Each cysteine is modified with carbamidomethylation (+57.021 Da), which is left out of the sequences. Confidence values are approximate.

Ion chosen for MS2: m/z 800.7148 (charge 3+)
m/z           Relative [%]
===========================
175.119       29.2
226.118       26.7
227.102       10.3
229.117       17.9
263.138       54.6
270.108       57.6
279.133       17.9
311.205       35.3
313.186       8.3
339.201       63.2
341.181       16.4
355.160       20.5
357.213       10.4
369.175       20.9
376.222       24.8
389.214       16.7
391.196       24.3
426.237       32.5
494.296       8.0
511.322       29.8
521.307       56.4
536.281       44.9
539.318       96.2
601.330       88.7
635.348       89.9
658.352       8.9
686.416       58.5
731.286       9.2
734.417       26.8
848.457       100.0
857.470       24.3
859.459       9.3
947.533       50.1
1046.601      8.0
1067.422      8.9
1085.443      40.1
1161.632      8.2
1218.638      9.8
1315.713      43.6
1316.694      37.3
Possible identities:
1. AGEEETGGPEQPGDVVNVVFVDR	0.99
PTMs: none; Formula: C102H158N28O39; Calculated mass: 2399.1241 Da; Explained intensity: 45%; Backbone bonds with an ion: 12 of 22; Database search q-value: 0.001; Measured neutral mass: 2399.123 Da; Cleavage: one end was not made by the enzyme; Residues whose order the peaks leave open: A1-G8, P9-Q11, V21-D22
Ions assigned:
y1	175.119
int(PGD)	270.108
int(VVN)	313.186
int(PEQ)	355.160
int(PGDV)	369.175
y3	389.214
y4	536.281
y5	635.348
y12^2	658.352
b8	731.286
y6	734.417
y7	848.457
y8	947.533
y9	1046.601
b11-H2O	1067.422
b11	1085.443
y10	1161.632
y11	1218.638
y12	1315.713

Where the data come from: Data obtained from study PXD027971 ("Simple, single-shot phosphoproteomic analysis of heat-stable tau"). Species in the dataset: Macaca mulatta and Rattus norvegicus. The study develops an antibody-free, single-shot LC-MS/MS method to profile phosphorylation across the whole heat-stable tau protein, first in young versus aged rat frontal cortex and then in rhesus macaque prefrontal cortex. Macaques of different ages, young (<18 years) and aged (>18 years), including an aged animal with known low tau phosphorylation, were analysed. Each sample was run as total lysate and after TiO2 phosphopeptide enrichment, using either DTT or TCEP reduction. Recorded for this sample: material: dorsolateral prefrontal cortex; time: 7 years of age; age group: young; extract: heat-stable fraction, total lysate (unenriched). Protease used: trypsin. Mass spectrometer: Q Exactive.